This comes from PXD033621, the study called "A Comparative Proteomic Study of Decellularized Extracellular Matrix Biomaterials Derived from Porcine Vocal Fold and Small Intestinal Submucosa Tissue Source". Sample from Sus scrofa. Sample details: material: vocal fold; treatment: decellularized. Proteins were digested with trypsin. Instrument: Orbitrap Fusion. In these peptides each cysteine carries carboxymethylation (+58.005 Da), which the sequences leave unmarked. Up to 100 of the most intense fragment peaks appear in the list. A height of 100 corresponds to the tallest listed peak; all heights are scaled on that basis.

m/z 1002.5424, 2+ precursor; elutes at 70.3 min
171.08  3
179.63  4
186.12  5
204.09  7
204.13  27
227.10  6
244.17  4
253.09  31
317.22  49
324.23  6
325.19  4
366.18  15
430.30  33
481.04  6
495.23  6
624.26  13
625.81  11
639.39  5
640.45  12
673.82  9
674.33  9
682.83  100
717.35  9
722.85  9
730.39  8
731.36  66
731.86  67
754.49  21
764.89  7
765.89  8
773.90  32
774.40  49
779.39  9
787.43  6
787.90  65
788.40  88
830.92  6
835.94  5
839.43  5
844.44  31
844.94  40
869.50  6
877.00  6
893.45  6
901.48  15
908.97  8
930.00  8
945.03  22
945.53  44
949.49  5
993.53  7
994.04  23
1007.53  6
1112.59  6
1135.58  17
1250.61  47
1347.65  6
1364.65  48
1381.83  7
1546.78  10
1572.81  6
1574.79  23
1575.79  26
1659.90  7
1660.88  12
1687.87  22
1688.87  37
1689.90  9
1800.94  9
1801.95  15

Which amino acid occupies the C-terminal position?
Lysine, i.e. K.

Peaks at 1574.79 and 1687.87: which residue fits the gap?
The residue matching the gap of 113.08 is leucine or isoleucine (L/I), residue mass 113.08.

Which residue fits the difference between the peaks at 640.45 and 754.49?
Gap: 114.04 | Match: asparagine (N) | Residue mass: 114.04

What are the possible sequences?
{"DHIEEIRLEDNPIILGK": "very strong, 99%"}

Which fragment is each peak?
y2-H2O = 186.12 | y2 = 204.13 | b2 = 253.09 | y3 = 317.22 | int PII = 324.23 | int NPI = 325.19 | b3 = 366.18 | y4 = 430.30 | b4 = 495.23 | b5 = 624.26 | b10^2 = 625.81 | y6 = 640.45 | b11-H2O^2 = 673.82 | b11-H2O^2 iso1 = 674.33 | b11^2 = 682.83 | b12-NH3^2 = 722.85 | b12^2 = 731.36 | b12^2 iso1 = 731.86 | y7 = 754.49 | b13-NH3^2 = 779.39 | b13^2 = 787.90 | b13^2 iso1 = 788.40 | b14^2 = 844.44 | b14^2 iso1 = 844.94 | b7 = 893.45 | y16^2 = 945.03 | y16^2 iso1 = 945.53 | precursor-NH3^2 = 994.04 | b9 = 1135.58 | b10 = 1250.61 | b11 = 1364.65 | b13 = 1574.79 | b13 iso1 = 1575.79 | b14 = 1687.87 | b14 iso1 = 1688.87 | b15 = 1800.94 | b15 iso1 = 1801.95

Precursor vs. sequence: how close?
Since the calculated m/z is 1002.5417, the error works out to +0.7 ppm.